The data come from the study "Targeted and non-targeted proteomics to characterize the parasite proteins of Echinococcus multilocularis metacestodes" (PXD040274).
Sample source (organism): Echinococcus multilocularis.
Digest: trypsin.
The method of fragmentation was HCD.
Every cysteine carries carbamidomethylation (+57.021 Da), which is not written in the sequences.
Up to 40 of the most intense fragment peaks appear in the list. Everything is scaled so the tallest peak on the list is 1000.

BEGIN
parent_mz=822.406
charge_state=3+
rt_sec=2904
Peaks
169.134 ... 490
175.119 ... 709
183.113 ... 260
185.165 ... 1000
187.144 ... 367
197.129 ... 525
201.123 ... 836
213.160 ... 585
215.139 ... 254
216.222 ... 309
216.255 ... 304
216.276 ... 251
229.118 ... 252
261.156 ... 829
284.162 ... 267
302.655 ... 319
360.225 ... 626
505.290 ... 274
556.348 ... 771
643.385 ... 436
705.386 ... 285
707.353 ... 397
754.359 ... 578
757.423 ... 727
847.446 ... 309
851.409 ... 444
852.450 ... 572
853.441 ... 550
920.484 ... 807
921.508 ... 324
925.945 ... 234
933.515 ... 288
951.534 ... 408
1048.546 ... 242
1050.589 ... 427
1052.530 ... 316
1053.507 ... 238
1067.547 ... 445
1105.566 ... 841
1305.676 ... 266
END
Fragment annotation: 185.165 a2, 213.160 b2, 261.156 y2, 284.162 internal SPV, 360.225 b3, 556.348 y5, 643.385 y6, 757.423 y7, 847.446 b8, 920.484 y8, 1053.507 y19++, 1067.547 y9
Putative peptide: IVFTGSIEMFSDAFYNSPVVNK - 90%
Modified residues: none; Formula: C114H169N25O34S; Monoisotopic mass: 2464.1984 Da; Bonds covered: 9 of 21; Source protein: Dolichyl-diphosphooligosaccharide--protein glycosyltransferase 48 kDa subunit (EmuJ_000525600, A0A068Y0H7); Protein positions: 231-252; Taxon: Echinococcus multilocularis; Neutral mass: 2464.196 Da